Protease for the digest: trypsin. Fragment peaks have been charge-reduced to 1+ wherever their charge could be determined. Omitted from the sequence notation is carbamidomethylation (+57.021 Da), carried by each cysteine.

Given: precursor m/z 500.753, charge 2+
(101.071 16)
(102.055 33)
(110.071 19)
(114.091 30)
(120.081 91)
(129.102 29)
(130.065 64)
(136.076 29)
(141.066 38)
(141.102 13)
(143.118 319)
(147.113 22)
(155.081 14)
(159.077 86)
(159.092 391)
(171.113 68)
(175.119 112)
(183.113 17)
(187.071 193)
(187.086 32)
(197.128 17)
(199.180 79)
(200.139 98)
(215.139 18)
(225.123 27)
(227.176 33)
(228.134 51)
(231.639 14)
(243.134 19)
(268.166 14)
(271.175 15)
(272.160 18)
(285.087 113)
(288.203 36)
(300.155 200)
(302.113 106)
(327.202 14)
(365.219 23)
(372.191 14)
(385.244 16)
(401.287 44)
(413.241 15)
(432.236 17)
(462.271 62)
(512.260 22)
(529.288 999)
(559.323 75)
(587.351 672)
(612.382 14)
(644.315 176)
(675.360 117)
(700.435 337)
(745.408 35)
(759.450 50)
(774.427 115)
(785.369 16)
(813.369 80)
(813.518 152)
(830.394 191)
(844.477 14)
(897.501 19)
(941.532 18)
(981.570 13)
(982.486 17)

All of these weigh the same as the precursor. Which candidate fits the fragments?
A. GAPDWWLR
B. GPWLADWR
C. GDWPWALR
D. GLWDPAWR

D = GLWDPAWR.

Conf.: 0.99
Assignments:
143.118 → a2
159.092 → immonium W
171.113 → b2
175.119 → y1
302.113 → internal WD
432.236 → y3
512.260 → y4-NH3
529.288 → y4
644.315 → y5
813.369 → y6-NH3
830.394 → y6